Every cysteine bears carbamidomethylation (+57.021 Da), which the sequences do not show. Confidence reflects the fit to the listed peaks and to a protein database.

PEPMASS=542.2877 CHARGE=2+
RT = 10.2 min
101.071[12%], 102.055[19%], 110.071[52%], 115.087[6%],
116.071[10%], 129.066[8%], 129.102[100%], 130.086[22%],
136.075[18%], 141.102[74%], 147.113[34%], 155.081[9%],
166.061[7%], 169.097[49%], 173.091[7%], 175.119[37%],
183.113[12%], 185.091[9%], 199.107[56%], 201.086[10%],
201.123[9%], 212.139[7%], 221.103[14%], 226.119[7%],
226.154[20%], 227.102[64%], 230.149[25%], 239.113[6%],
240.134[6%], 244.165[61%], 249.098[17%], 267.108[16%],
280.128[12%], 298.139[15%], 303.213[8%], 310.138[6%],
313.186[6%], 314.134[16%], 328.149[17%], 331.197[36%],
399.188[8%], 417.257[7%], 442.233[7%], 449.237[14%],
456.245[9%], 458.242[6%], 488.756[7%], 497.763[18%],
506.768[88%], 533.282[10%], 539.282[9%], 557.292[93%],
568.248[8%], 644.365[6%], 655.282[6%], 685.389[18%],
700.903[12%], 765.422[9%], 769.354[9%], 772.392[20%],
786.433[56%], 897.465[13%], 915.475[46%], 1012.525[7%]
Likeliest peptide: KTPEASPEPK
Posterior probability: 0.98
Modified residues: none | Formula: C47H78N12O17 | Calculated monoisotopic mass: 1082.5608 Da | Mass error: +0.1 ppm | Matched intensity: 29% | Bond coverage: 5 of 9 | Precursor neutral mass: 1082.561 Da | Order taken from the database: K1-T2, P3-E4, S6-E8
Peak labels: 102.055 (E immonium), 129.102 (y1-H2O), 130.086 (y1-NH3), 147.113 (y1), 212.139 (b2-H2O), 226.154 (y2-H2O), 230.149 (b2), 244.165 (y2), 456.245 (b4), 533.282 (prec-H2O²⁺), 539.282 (y5-H2O), 557.292 (y5)

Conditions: Proteolysis: trypsin. Fragment spectra were generated by HCD and measured on Q Exactive HF.